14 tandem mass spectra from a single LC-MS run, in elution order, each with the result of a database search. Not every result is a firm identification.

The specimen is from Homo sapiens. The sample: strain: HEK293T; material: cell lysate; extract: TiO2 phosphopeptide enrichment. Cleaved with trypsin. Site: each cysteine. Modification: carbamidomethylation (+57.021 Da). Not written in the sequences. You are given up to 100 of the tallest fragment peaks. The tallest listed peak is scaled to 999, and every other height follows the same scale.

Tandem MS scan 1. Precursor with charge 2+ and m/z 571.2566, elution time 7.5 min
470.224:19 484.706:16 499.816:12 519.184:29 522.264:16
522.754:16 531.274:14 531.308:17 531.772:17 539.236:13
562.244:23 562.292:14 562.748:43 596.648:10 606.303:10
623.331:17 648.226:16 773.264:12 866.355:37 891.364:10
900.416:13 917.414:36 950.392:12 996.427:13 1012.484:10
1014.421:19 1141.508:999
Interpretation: SHLREY(+79.97)EK, firm
Peak assignments:
| m/z | ion |
|---|---|
| 519.184 | y3 |
| 522.264 | parent-H3PO4 2+ |
| 562.748 | parent-NH3 2+ |
| 606.303 | b5-NH3 |
| 623.331 | b5 |
| 648.226 | y4 |
| 866.355 | b6 |
| 917.414 | y6 |
| 1141.508 | parent |

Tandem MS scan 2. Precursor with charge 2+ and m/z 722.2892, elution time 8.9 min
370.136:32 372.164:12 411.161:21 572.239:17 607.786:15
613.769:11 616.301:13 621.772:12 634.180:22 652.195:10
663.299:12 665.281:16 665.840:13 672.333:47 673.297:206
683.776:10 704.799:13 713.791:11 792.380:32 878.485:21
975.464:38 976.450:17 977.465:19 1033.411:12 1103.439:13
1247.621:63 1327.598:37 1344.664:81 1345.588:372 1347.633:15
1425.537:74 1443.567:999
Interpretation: NEGS(+79.97)PSPRQS(+79.97)PK, good
Peak assignments:
| m/z | ion |
|---|---|
| 370.136 | b4-H3PO4 |
| 411.161 | y3 |
| 572.239 | y9 2+ |
| 634.180 | b6-H2O |
| 652.195 | b6 |
| 673.297 | parent-H3PO4 2+ |
| 792.380 | y6 |
| 878.485 | y8-H3PO4 |
| 976.450 | y8 |
| 1033.411 | b9 |
| 1443.567 | parent |

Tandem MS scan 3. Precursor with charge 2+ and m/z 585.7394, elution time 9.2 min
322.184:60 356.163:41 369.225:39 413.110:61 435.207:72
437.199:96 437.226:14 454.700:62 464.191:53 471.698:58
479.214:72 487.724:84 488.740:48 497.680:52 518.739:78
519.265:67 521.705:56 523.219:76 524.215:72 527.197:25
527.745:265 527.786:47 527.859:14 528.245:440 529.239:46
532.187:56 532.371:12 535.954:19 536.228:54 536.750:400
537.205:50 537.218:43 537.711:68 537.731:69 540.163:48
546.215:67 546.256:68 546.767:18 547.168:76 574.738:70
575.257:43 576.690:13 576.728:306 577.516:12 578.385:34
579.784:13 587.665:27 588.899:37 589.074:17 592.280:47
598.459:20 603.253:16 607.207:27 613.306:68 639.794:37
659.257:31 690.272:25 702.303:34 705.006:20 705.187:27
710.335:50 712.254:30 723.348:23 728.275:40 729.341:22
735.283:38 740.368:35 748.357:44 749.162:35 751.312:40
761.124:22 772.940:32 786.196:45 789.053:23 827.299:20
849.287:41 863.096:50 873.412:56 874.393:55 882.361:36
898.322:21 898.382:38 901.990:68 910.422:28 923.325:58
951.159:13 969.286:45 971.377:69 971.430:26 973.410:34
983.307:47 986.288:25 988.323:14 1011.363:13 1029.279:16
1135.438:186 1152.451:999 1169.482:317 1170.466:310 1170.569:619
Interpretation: QAGSHS(+79.97)NSFR, fair / QAGSHSNS(+79.97)FR, speculative
Too few site-determining ions to place the modification firmly.
Peak assignments, assuming the first:
| m/z | ion |
|---|---|
| 322.184 | y2 |
| 437.199 | y8-H3PO4 2+ |
| 464.191 | b5-NH3 |
| 521.705 | y9 2+ |
| 536.750 | parent-H3PO4 2+ |
| 576.728 | parent-H2O 2+ |
| 592.280 | y5-H3PO4 |
| 690.272 | y5 |
| 729.341 | y6-H3PO4 |
| 751.312 | b8-H3PO4 |
| 849.287 | b8 |
| 873.412 | y8-H3PO4 |
| 898.382 | b9-H3PO4 |
| 971.377 | y8 |
| 1170.466 | parent |

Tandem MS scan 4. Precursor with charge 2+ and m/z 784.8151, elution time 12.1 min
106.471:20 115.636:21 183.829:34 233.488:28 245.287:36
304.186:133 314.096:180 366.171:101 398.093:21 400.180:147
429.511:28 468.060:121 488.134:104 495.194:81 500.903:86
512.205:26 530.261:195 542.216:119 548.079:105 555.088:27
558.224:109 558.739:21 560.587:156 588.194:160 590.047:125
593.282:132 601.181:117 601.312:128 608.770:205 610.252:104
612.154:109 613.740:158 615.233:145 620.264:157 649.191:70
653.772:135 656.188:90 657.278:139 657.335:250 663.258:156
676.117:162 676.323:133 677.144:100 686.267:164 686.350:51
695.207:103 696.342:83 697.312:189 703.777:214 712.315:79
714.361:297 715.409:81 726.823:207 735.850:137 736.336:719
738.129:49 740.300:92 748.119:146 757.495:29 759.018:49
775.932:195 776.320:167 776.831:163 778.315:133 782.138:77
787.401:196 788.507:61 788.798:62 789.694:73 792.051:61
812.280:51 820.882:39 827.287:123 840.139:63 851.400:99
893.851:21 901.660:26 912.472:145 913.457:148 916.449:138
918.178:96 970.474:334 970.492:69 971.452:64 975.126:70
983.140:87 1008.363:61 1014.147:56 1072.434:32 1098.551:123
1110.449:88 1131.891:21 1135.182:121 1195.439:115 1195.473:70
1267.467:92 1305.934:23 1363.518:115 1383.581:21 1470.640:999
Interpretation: S(+79.97)ESSQGGAAGGPEAGAR, fair / SESS(+79.97)QGGAAGGPEAGAR, speculative / SES(+79.97)SQGGAAGGPEAGAR, speculative
Too few site-determining ions to place the modification firmly.
Peak assignments, assuming the first:
| m/z | ion |
|---|---|
| 558.224 | b6-H3PO4 |
| 593.282 | y14 2+ |
| 615.233 | b7-H3PO4 |
| 656.188 | b6 |
| 657.335 | y7 |
| 686.267 | b8-H3PO4 |
| 695.207 | b7-H2O |
| 696.342 | y8-H2O |
| 714.361 | y8 |
| 735.850 | parent-H3PO4 2+ |
| 776.320 | parent-NH3 2+ |
| 913.457 | y11 |
| 970.474 | y12 |
| 1098.551 | y13 |
| 1195.439 | b13 |

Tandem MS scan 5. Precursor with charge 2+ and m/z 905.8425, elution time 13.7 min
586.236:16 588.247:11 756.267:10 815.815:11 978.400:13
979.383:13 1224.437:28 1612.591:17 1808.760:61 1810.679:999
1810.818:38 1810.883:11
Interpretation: TPTCQSSTDCSPY(+79.97)AR, fair / TPTCQSSTDCS(+79.97)PYAR, speculative
Too few site-determining ions to place the modification firmly.
Peak assignments, assuming the first:
| m/z | ion |
|---|---|
| 586.236 | y4 |
| 588.247 | b5 |
| 756.267 | y12 2+ |
| 978.400 | b9 |
| 1612.591 | y13 |
| 1810.679 | parent |

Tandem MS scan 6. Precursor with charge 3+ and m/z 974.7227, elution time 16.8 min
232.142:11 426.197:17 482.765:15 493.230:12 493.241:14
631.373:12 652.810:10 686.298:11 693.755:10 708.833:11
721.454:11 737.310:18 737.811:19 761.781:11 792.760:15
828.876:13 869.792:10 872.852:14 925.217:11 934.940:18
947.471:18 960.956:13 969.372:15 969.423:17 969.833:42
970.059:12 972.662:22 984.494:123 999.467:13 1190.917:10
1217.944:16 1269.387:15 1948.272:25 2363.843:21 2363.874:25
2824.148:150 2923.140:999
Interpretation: T(+79.97)TESGS(+79.97)DSESKPDQEAEPQEAAGAQGR, speculative / TTES(+79.97)GS(+79.97)DSESKPDQEAEPQEAAGAQGR, speculative / T(+79.97)TES(+79.97)GSDSESKPDQEAEPQEAAGAQGR, speculative / TT(+79.97)ESGS(+79.97)DSESKPDQEAEPQEAAGAQGR, speculative
Too few site-determining ions to place the modification firmly.
Peak assignments, assuming the first:
| m/z | ion |
|---|---|
| 232.142 | y2 |
| 869.792 | b15 2+ |
| 925.217 | b8 |
| 934.940 | y18 2+ |
| 969.372 | b18-H3PO4 2+ |
| 969.833 | b17 2+ |
| 984.494 | y10 |
| 999.467 | y19 2+ |
| 1217.944 | b22 2+ |
| 1269.387 | b11 |
| 2363.843 | b21 |

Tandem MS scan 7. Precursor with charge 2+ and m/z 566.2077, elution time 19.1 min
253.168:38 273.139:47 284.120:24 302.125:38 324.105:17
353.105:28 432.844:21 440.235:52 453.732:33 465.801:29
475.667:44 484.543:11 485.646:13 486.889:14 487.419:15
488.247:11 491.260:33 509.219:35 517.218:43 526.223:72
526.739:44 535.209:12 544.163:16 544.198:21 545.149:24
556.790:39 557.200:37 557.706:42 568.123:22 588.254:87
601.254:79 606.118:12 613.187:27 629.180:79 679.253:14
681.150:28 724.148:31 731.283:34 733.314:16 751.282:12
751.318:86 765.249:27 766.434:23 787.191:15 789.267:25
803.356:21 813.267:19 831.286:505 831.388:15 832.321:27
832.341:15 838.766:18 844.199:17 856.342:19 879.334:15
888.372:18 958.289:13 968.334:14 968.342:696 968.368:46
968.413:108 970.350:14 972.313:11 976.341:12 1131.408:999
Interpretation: YHY(+79.97)Y(+79.97)GIR, tentative / YHY(+79.97)Y(+79.97)GLR, tentative
Mass alone cannot separate the I and L versions.
Peak assignments, assuming the first:
| m/z | ion |
|---|---|
| 273.139 | a2 |
| 517.218 | parent-H3PO4 2+ |
| 544.163 | b3 |
| 557.200 | parent-H2O 2+ |
| 557.706 | parent-H2O 2+ M+1 |
| 588.254 | y4 |
| 681.150 | internal HY(+79.97)Y(+79.97)G |
| 787.191 | b4 |
| 831.286 | y5 |
| 968.342 | y6 |
| 1131.408 | parent |

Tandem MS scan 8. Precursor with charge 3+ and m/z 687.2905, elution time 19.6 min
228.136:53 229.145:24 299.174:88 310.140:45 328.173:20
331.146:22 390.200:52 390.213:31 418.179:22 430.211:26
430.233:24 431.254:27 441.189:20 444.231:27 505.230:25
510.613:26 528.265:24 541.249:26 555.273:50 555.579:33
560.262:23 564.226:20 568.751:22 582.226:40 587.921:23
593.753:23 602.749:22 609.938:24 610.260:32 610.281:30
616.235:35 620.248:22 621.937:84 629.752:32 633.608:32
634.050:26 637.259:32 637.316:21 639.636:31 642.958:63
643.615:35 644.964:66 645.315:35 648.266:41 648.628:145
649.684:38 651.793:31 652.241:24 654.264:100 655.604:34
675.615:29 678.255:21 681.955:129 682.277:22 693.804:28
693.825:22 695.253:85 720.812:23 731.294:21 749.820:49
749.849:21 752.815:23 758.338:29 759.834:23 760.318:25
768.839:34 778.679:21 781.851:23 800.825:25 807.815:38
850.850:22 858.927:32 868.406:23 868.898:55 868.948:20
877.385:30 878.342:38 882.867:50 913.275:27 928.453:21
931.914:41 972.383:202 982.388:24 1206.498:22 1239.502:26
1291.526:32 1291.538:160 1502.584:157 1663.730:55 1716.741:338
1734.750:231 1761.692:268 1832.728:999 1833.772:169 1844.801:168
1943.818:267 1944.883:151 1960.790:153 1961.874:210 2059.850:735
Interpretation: VQAMQISS(+79.97)EKEEDDNEK, good / VQAMQIS(+79.97)SEKEEDDNEK, speculative
Too few site-determining ions to place the modification firmly.
Peak assignments, assuming the first:
| m/z | ion |
|---|---|
| 228.136 | b2 |
| 299.174 | b3 |
| 331.146 | internal QAM |
| 390.200 | y3 |
| 430.211 | b4 |
| 444.231 | internal AMQI |
| 505.230 | y4 |
| 541.249 | b5-NH3 |
| 602.749 | y10-H3PO4 2+ |
| 620.248 | y5 |
| 654.264 | y16 3+ |
| 695.253 | y11 2+ |
| 720.812 | b12 2+ |
| 731.294 | y6-H2O |
| 878.342 | y7 |
| 931.914 | y16-H3PO4 2+ |
| 972.383 | y16-NH3 2+ |
| 1291.526 | y11-H3PO4 |
| 1502.584 | y12 |
| 1663.730 | y14-H3PO4 |
| 1734.750 | y15-H3PO4 |
| 1761.692 | y14 |
| 1832.728 | y15 |
| 1960.790 | y16 |
| 2059.850 | parent |

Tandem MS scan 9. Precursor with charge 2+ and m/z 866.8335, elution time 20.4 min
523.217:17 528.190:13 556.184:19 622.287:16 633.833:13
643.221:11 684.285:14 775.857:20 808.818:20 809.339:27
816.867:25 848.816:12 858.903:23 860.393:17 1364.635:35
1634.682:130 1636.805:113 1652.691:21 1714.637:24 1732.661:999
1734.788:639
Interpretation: DGDMHSSS(+79.97)LTVECSK, tentative / DGDMHSS(+79.97)SLTVECSK, speculative / DGDMHSSSLT(+79.97)VECSK, speculative
Too few site-determining ions to place the modification firmly.
Peak assignments, assuming the first:
| m/z | ion |
|---|---|
| 523.217 | y4 |
| 528.190 | a5 |
| 556.184 | b5 |
| 622.287 | y5 |
| 643.221 | b6 |
| 1732.661 | parent |

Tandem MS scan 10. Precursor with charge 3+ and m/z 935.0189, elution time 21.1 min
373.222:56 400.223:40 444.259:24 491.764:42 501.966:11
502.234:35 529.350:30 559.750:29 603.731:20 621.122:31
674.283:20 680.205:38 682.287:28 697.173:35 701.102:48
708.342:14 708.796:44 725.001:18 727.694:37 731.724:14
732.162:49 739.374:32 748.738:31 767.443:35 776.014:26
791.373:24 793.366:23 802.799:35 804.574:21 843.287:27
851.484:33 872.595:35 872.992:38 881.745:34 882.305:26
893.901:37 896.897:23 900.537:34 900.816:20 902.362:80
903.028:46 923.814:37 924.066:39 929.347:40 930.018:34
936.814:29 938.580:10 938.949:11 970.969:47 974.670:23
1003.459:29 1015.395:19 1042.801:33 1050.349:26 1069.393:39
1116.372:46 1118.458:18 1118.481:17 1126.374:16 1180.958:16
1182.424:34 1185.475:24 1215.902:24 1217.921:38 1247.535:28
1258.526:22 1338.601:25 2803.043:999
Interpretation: TCEERPAEDGS(+79.97)DEEDPDSMEAPTR, tentative / T(+79.97)CEERPAEDGSDEEDPDSMEAPTR, speculative
Too few site-determining ions to place the modification firmly.
Peak assignments, assuming the first:
| m/z | ion |
|---|---|
| 373.222 | y3 |
| 444.259 | y4 |
| 502.234 | y9 2+ |
| 559.750 | y10 2+ |
| 791.373 | y7 |
| 843.287 | b14 2+ |
| 900.816 | b15 2+ |
| 902.362 | parent-H3PO4 3+ |
| 929.347 | parent-NH3 3+ |
| 1003.459 | y9 |
| 1015.395 | y19-H3PO4 2+ |
| 1050.349 | b18 2+ |
| 1118.481 | y10 |
| 1215.902 | b21 2+ |
| 1247.535 | y11 |
| 2803.043 | parent |

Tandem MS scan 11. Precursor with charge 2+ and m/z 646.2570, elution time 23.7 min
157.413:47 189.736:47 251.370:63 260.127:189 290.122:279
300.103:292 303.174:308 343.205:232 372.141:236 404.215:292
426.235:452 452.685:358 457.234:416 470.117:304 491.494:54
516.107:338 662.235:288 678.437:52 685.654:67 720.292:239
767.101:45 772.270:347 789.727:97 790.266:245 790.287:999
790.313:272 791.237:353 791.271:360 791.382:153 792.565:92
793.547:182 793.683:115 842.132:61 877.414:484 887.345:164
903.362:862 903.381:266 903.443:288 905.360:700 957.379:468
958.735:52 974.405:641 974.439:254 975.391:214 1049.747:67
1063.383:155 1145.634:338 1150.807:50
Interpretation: EGMALEDY(+79.97)QR, good
Peak assignments:
| m/z | ion |
|---|---|
| 290.122 | a3 |
| 300.103 | b3-H2O |
| 303.174 | y2 |
| 772.270 | y5-H2O |
| 790.287 | y5 |
| 903.362 | y6 |
| 957.379 | y7-NH3 |
| 974.405 | y7 |

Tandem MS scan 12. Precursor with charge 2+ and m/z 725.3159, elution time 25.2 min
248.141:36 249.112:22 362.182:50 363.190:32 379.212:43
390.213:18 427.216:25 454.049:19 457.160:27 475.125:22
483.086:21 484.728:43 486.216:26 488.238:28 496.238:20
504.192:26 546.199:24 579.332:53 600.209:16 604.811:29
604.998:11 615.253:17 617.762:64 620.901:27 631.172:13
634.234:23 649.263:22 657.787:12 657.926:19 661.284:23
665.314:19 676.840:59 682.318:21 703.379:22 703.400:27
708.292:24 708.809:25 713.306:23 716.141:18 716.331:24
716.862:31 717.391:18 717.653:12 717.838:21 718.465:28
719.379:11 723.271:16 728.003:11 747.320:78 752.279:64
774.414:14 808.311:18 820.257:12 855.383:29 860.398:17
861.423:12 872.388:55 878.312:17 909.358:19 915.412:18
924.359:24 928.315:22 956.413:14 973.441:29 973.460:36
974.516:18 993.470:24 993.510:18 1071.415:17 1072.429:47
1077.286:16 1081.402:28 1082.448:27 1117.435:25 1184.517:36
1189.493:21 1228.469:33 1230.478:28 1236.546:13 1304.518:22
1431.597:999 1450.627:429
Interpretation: QHLFY(+79.97)GQYEGK, good
Peak assignments:
| m/z | ion |
|---|---|
| 362.182 | b3-NH3 |
| 379.212 | b3 |
| 496.238 | y4 |
| 661.284 | y10 2+ |
| 752.279 | b5-NH3 |
| 808.311 | b6-H2O |
| 924.359 | y7 |
| 1071.415 | y8 |
| 1117.435 | b8 |
| 1184.517 | y9 |
| 1228.469 | b9-H2O |
| 1304.518 | y10-NH3 |

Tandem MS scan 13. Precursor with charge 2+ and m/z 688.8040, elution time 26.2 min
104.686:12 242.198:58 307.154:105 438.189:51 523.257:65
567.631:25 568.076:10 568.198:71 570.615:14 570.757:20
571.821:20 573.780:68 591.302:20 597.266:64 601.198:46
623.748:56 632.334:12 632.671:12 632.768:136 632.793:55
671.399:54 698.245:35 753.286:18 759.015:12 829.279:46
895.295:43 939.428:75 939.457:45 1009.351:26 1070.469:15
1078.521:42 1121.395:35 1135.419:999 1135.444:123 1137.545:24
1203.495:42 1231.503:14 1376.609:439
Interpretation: LKPEY(+79.97)DIMCK, good
Peak assignments:
| m/z | ion |
|---|---|
| 438.189 | y3 |
| 623.748 | y9-NH3 2+ |
| 698.245 | internal PEY(+79.97)DI |
| 829.279 | internal PEY(+79.97)DIM |
| 939.428 | b7 |
| 1070.469 | b8 |
| 1135.419 | y8 |

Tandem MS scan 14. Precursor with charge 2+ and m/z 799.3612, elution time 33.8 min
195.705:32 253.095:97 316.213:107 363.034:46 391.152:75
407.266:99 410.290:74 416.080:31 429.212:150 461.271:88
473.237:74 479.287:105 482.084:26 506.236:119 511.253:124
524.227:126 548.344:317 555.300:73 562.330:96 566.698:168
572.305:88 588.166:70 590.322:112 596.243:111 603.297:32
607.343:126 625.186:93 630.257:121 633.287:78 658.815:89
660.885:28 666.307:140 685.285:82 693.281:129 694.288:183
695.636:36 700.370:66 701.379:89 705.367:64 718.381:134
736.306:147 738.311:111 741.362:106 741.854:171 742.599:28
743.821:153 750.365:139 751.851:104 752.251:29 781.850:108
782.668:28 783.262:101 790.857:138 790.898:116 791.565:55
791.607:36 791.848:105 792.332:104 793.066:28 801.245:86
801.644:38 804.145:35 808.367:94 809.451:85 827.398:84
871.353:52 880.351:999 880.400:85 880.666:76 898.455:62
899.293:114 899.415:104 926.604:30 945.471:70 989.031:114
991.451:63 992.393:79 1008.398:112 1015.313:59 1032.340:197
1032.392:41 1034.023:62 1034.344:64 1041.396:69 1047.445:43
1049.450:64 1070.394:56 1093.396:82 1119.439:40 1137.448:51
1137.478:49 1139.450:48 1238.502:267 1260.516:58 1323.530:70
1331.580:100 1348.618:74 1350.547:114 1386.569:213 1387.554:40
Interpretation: VLFTEQPETYY(+79.97)K, tentative / VLFTEQPETY(+79.97)YK, tentative
Too few site-determining ions to place the modification firmly.
Peak assignments, assuming the first:
| m/z | ion |
|---|---|
| 461.271 | b4 |
| 572.305 | b5-H2O |
| 590.322 | b5 |
| 693.281 | y10 2+ |
| 700.370 | b6-H2O |
| 718.381 | b6 |
| 750.365 | parent-H3PO4 2+ |
| 790.857 | parent-NH3 2+ |
| 880.351 | y6 |
| 1008.398 | y7 |
| 1119.439 | y8-H2O |
| 1137.448 | y8 |
| 1238.502 | y9 |